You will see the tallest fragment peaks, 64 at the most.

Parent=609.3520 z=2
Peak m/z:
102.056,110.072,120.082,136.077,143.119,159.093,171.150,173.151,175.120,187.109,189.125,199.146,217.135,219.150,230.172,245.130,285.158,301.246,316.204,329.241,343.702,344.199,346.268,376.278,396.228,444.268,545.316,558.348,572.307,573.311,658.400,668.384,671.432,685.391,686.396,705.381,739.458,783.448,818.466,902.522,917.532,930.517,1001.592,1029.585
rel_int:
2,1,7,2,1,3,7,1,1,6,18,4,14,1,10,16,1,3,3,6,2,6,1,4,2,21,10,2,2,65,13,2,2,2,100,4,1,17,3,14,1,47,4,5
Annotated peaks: {"immonium E": 102.056, "immonium F": 120.082, "internal VV-28": 171.150, "y2": 189.125, "internal VV": 199.146, "internal PF-28": 217.135, "whole tag": 230.172, "internal PF": 245.130, "a1": 301.246, "b1": 329.241, "internal PFV": 344.199, "b2": 444.268, "a3": 545.316, "b3": 573.311, "a4": 658.400, "b4-18": 668.384, "b4": 686.396, "b5": 783.448, "a6": 902.522, "b6": 930.517, "a7": 1001.592, "b7": 1029.585}
Hits:
#1 (+229.16)-VDEIPFVVA [99%]
Modifications: a TMT 6/10/11-plex tag on the N-terminus | Elemental formula: C55[13C]4H93N10[15N]O16 | Theoretical neutral mass: 1216.6906 Da | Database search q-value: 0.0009 | Protein match: Aconitate hydratase (acnA, Q0K8F1) | Protein positions: 77-85 | Protein's organism: Cupriavidus necator | Order not fixed by the main ion series: V8-A9

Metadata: Sample source (organism): Cupriavidus necator H16. Experimental condition: strain: H16; material: cells. Proteins were digested with trypsin. Measurements were performed with Q Exactive as the instrument. Multiply charged fragments may be listed at their singly charged m/z, since the data were charge-deconvoluted.